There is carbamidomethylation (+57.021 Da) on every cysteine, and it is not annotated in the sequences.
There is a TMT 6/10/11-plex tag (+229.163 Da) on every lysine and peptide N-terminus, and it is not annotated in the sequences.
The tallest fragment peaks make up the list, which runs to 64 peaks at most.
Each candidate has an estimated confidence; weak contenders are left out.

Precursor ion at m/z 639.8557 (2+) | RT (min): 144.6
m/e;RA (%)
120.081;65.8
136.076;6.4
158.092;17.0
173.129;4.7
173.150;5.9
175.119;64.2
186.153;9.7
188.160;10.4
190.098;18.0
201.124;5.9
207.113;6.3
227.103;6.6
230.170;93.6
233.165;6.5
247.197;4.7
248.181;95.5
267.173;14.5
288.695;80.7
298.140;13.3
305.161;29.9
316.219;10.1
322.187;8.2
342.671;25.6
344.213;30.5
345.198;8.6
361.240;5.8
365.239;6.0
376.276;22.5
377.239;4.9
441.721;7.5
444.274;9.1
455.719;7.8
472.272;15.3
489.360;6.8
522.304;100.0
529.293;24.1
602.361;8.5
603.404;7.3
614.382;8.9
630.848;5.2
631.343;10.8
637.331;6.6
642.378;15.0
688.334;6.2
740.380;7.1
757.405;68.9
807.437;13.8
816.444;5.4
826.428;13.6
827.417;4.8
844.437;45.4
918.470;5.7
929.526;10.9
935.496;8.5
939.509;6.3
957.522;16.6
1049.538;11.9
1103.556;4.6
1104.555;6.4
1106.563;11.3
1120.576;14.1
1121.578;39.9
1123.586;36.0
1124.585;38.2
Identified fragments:
y1 175.119
y2 322.187
y4 522.304
y5 637.331
y7 807.437
y8 935.496
b1 344.213
b2 472.272
b3 529.293
b4 642.378
b5 757.405
b6 844.437
b7 957.522
y1-NH3 158.092
y2-NH3 305.161
y8-NH3 918.470
b5-NH3 740.380
b6-H2O 826.428
b6-NH3 827.417
b7-H2O 939.509
a1 316.219
a2 444.274
a4 614.382
a6 816.444
a7 929.526
precursor-H2O^2 630.848
precursor-NH3^2 631.343
internal SL-CO 173.129
internal SL 201.124
F immonium 120.081
intact tag 230.170
Ranked matches:
  NQGLDSLFR, probability 0.99
Modified residues: only the fixed ones; Formula: C53[13C]4H92N15[15N]O17; Bonds covered: 8 of 8; Order taken from the database: none

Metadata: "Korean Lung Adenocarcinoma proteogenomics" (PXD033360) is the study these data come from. Sample origin: Homo sapiens. Recorded for this sample: material: lung tissue; clinical group: never-smoker lung adenocarcinoma without EGFR or ALK alteration; extract: tryptic peptides, high-pH reversed-phase fraction, global proteome; fraction: 2. Proteolysis: trypsin. The fragmentation method was HCD, and the measurements were made on Q Exactive.